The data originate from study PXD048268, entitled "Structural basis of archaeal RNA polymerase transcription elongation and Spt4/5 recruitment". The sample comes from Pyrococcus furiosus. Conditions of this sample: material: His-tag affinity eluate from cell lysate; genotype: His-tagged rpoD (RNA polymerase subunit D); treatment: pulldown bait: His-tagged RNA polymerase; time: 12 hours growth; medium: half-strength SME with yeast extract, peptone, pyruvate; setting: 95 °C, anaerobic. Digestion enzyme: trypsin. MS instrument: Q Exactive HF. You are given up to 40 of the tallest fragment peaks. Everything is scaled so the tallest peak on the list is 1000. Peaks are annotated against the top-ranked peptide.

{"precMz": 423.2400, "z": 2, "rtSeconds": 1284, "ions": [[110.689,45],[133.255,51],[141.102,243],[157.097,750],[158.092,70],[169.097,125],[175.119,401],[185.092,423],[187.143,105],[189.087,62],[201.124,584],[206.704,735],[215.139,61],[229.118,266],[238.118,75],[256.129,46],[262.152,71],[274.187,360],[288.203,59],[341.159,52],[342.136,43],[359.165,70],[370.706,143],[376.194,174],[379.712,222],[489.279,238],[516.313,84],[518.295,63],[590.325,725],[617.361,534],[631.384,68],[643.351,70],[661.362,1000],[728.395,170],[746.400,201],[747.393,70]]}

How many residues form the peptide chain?
Its length is 7 residues.

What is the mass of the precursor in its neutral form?
A neutral mass of 844.465 Da follows from (m/z − 1.00728) × 2.

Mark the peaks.
175.119 y1 +R, 274.187 y2 +V, 516.313 y4 +LE, 617.361 y5 +T, 746.400 y6 +E, 229.118 b2 +VE, 158.092 y1-NH3, 728.395 y6-H2O, 201.124 a2

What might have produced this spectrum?
VETLEVR [firm, 98%]

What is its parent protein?
Prefoldin subunit beta (pfdB, Q8U3S3), residues 79 to 85.

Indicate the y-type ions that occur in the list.
y1, y2, y4, y5 and y6.

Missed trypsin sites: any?
Missed cleavages: none.

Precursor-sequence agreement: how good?
The mass error is 0.0 ppm, as the calculated m/z is 423.2400.